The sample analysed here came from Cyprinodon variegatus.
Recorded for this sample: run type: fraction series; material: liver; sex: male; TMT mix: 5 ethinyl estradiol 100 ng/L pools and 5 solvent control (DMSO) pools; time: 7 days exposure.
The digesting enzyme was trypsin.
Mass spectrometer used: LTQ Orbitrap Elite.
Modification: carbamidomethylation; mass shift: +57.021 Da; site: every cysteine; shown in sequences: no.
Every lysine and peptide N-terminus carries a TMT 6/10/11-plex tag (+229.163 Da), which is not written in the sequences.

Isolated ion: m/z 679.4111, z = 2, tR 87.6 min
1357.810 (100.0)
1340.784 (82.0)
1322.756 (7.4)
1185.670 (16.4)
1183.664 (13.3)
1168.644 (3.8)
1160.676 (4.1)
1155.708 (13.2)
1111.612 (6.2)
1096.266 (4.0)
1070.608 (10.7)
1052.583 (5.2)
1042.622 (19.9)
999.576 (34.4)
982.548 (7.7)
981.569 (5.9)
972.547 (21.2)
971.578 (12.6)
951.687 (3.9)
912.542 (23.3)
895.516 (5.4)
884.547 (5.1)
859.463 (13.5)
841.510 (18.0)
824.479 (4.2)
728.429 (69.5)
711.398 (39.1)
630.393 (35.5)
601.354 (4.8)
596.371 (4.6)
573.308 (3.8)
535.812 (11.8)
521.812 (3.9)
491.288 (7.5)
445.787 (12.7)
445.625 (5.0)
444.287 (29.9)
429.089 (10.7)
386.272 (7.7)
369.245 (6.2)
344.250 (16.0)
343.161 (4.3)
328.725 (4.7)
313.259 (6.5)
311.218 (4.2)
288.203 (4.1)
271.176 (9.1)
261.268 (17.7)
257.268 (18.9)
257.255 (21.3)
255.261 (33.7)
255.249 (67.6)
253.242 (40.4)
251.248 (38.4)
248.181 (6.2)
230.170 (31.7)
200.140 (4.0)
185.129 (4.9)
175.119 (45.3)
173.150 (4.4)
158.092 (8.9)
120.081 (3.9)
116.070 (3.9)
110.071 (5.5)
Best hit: RLNDLASAIR (confidence 99%)
Elemental formula: C55[13C]4H105N18[15N]O17
Bond coverage: 8 of 9
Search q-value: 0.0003
Fragment ions:
y1: 175.119
y2: 288.203
y6: 630.393
y8: 859.463
y9: 972.547
b1: 386.272
b4: 728.429
b5: 841.510
b6: 912.542
b7: 999.576
b8: 1070.608
b8 2+: 535.812
y1-NH3: 158.092
y2-NH3: 271.176
b3-NH3: 596.371
b4-NH3: 711.398
b5-NH3: 824.479
b6-NH3: 895.516
b7-H2O: 981.569
b7-NH3: 982.548
b7-H2O 2+: 491.288
a6: 884.547
a7: 971.578
a8: 1042.622
parent: 1357.810
internal LND: 343.161
cleaved tag: 230.170